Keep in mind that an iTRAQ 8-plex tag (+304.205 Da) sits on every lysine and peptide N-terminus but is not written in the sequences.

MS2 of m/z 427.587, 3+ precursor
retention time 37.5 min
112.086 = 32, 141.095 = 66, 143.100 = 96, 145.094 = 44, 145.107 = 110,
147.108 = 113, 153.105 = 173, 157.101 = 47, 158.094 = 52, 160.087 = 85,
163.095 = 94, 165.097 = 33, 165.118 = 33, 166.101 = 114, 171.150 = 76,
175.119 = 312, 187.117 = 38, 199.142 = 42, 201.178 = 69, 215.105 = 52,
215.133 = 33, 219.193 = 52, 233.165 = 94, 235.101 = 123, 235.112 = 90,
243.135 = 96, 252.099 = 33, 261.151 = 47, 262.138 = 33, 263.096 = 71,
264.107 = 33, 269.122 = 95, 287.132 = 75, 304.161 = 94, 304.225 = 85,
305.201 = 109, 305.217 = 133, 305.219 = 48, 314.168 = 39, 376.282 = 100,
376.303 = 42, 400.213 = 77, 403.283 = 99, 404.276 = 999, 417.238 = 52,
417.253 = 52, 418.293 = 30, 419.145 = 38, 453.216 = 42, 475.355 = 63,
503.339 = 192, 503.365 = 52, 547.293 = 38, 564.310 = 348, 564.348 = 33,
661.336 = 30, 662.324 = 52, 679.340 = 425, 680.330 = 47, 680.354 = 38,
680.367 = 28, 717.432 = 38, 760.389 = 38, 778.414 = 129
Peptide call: VVVDFLER
Assignment confidence: 99%
Matched intensity: 52%
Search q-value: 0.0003
Organism: Thermococcus eurythermalis
Order not fixed by the main ion series: none
Fragment assignments:
404.276	b1
679.340	y5
564.310	y4
175.119	y1
778.414	y6
376.282	a1
243.135	internal LE
304.161	y2
400.213	y3-17
171.150	internal VV-28
287.132	y2-17
475.355	a2
158.094	y1-17
417.238	y3
662.324	y5-17
199.142	internal VV
314.168	internal VVD
717.432	b4
547.293	y4-17
760.389	y6-18
112.086	imm R-17
661.336	y5-18

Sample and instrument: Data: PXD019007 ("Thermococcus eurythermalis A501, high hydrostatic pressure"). The specimen is from Thermococcus eurythermalis. The proteins had been digested by trypsin. Measured on TripleTOF 5600.